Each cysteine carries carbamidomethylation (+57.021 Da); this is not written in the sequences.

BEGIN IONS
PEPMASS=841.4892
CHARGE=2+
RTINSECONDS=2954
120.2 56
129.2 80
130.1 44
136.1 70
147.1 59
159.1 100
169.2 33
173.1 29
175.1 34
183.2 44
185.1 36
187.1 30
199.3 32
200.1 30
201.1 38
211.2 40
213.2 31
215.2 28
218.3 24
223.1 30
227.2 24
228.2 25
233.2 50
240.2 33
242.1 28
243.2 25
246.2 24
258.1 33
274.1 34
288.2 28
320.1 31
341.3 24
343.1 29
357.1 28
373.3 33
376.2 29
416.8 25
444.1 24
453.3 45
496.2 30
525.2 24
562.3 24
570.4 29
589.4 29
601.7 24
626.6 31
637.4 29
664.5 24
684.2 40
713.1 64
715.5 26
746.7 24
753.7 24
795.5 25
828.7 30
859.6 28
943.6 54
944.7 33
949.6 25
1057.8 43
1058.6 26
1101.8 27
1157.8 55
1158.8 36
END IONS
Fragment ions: 129.2 (y1-H2O), 147.1 (y1), 218.3 (y2), 240.2 (b2-H2O), 258.1 (b2), 376.2 (y4), 664.5 (y12++), 713.1 (y13++), 795.5 (a7), 859.6 (y8), 1101.8 (y10)
Proposed peptide: KEPLLEIEQILSAAK
P(correct): 0.90
PTMs: none; Calculated monoisotopic mass: 1680.9662 Da; Mass error: -1.4 ppm; Residues whose order the peaks leave open: K1-E2, E6-I7, E8-L11, S12-A13

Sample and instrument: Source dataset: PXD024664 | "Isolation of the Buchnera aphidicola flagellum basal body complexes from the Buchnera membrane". The sample material stems from Buchnera aphidicola str. APS (Acyrthosiphon pisum). Conditions of this sample: strain: APS (symbiont of Acyrthosiphon pisum); material: Buchnera cells isolated from pea aphids; host: Acyrthosiphon pisum line LSR1, 4th instar. The proteins were cleaved with trypsin. Acquisition instrument: Orbitrap Fusion. MS2 resolution: low (0.5 m/z tolerance).